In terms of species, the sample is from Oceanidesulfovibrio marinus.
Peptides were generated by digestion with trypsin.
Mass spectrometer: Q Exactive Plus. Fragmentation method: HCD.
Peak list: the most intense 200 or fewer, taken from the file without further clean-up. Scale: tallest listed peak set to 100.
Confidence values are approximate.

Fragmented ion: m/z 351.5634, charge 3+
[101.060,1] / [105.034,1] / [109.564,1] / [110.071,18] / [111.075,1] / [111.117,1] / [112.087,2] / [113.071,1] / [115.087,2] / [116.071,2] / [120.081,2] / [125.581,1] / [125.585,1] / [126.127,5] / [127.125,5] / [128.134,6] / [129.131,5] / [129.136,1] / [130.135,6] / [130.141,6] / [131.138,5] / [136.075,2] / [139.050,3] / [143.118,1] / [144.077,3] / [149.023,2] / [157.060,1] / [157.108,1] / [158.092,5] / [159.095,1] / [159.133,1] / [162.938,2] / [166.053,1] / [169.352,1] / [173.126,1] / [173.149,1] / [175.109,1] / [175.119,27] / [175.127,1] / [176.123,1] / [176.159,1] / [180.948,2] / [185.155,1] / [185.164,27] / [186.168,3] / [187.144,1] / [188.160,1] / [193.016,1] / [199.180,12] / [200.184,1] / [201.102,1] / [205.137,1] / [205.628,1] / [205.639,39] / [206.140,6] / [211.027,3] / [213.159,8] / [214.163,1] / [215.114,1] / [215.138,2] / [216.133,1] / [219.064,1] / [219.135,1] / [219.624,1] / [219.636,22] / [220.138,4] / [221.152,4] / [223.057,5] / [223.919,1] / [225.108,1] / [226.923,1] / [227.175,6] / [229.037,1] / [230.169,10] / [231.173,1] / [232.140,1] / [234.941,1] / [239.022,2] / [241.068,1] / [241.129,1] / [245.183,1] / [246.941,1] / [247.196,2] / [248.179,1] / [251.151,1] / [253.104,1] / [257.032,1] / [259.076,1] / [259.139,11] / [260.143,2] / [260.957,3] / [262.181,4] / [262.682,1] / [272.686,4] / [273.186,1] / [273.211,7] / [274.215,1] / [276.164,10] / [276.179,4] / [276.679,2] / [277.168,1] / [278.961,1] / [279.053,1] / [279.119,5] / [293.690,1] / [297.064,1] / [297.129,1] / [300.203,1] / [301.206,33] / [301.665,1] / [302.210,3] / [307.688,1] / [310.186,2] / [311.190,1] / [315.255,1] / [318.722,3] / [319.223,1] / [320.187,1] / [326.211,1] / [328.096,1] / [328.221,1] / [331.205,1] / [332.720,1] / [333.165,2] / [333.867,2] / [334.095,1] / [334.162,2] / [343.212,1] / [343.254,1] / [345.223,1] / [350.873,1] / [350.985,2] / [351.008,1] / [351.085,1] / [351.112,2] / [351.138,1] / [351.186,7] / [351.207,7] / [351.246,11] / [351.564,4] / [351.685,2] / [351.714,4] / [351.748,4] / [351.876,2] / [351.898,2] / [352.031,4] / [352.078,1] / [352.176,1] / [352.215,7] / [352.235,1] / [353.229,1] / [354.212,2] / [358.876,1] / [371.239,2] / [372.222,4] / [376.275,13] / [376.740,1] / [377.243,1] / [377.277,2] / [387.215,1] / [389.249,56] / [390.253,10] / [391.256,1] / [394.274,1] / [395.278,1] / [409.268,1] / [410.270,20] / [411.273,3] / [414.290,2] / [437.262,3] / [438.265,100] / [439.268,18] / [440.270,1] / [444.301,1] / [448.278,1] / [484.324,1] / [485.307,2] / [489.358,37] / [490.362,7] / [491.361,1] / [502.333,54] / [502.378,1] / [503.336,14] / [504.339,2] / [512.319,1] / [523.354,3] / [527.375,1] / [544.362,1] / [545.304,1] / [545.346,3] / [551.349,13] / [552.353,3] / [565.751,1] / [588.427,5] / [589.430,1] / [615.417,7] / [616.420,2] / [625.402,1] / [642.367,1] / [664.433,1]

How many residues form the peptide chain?
The peptide is 7 residues long.

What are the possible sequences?
[TMT6plex]-AHIILTR, near certain

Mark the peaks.
* 110.071 = Imm-H
* 111.075 = Imm-H isotope
* 112.087 = Imm-R-NH3
* 126.127 = reporter ion
* 127.125 = reporter ion
* 128.134 = reporter ion
* 129.131 = reporter ion
* 129.136 = reporter ion
* 130.135 = reporter ion
* 130.141 = reporter ion
* 131.138 = reporter ion
* 157.108 = y1-H2O
* 158.092 = y1-NH3
* 159.095 = y1-NH3 isotope
* 175.119 = y1
* 176.123 = y1 isotope
* 187.144 = int LT-CO
* 199.180 = int II-CO
* 200.184 = int II-CO isotope
* 215.138 = int LT
* 219.636 = b2++
* 220.138 = b2++ isotope
* 227.175 = int II
* 230.169 = tag ion
* 231.173 = tag ion isotope
* 251.151 = int HI
* 259.139 = y2-NH3
* 260.143 = y2-NH3 isotope
* 273.211 = a1
* 274.215 = a1 isotope
* 276.164 = y2
* 276.179 = b3++
* 276.679 = b3++ isotope
* 277.168 = y2 isotope
* 301.206 = b1
* 302.210 = b1 isotope
* 328.221 = int ILT
* 332.720 = b4++
* 351.564 = parent+++
* 371.239 = y3-H2O
* 372.222 = y3-NH3
* 376.740 = y6++
* 377.243 = y6++ isotope
* 389.249 = y3
* 390.253 = y3 isotope
* 391.256 = y3 2nd isotope
* 410.270 = a2
* 411.273 = a2 isotope
* 438.265 = b2
* 439.268 = b2 isotope
* 440.270 = b2 2nd isotope
* 484.324 = y4-H2O
* 485.307 = y4-NH3
* 502.333 = y4
* 503.336 = y4 isotope
* 504.339 = y4 2nd isotope
* 523.354 = a3
* 551.349 = b3
* 552.353 = b3 isotope
* 615.417 = y5
* 616.420 = y5 isotope
* 664.433 = b4

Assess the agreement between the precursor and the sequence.
The calculated value is m/z 351.5641, and the resulting error is -2.0 ppm.

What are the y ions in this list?
y1, y2, y3, y4, y5 and y6.

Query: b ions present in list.
b1, b2, b3 and b4.

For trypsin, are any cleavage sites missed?
Missed cleavages: none.